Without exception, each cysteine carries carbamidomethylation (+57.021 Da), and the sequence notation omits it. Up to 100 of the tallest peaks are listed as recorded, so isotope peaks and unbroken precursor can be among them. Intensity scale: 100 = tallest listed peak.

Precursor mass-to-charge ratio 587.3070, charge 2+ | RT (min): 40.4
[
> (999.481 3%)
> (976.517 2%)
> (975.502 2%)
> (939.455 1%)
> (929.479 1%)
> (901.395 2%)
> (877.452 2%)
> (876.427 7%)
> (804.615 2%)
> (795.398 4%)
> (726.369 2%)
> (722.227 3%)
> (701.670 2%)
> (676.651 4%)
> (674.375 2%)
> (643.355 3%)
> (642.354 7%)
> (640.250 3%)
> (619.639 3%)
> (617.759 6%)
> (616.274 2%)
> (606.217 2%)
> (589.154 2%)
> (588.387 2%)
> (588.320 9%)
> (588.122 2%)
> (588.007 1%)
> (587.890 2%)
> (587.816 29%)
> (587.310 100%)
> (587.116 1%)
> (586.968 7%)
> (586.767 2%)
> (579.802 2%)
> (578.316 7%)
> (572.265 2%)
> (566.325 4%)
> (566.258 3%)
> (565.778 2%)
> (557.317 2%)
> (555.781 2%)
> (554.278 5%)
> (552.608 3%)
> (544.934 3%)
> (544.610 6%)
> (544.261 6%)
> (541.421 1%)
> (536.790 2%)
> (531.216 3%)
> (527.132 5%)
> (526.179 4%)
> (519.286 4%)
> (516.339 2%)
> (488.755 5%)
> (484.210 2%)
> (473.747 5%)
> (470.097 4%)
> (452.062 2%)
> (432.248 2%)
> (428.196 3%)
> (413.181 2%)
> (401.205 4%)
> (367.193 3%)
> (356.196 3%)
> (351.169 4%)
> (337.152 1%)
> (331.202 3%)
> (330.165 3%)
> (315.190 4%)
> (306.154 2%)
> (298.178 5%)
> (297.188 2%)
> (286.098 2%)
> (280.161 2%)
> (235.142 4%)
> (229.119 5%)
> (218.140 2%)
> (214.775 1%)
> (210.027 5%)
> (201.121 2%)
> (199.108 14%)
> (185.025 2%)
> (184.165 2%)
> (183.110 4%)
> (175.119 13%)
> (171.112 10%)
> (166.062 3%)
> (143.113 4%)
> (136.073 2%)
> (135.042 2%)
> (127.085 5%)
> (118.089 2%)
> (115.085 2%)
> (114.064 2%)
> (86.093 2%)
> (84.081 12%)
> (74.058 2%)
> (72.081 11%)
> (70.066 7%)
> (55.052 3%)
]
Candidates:
1. TPVEDISTVGR	very high, 99%
Modifications: none
Formula: C49H84N14O19
Calculated monoisotopic mass: 1172.6037 Da
Precursor error: -3.6 ppm
Share of listed intensity explained: 46%
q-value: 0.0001
Protein match: DNA gyrase subunit A (gyrA, I3R527)
Location: 794-804
Observed mass: 1172.599 Da
Explained peaks: 70.066 [imm(P)], 72.081 [imm(V)], 171.112 [a2+], 175.119 [y1+], 199.108 [b2+], 280.161 [b3-H2O+], 298.178 [b3+], 331.202 [y3+], 432.248 [y4+], 519.286 [y5+], 536.790 [y10++], 554.278 [int PVEDI], 587.310 [precursor++], 587.816 [precursor++ 13C], 876.427 [y8+], 975.502 [y9+], 999.481 [b10+]

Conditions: Species of origin: Haloferax mediterranei ATCC 33500. Experimental condition: strain: R-4 (ATCC 33500); material: membrane fraction (detergent micelles); genotype: wild type; treatment: anaerobic with 50 mM nitrate (denitrifying); time: 6 days anaerobic incubation; medium: 20% salt water with 0.5% yeast extract; extract: Triton X-100 solubilised membrane proteins; method: reversed-phase peptide LC, positive ESI QTOF, Auto MS/MS. The protease here was trypsin. Fragment ions were generated by CID.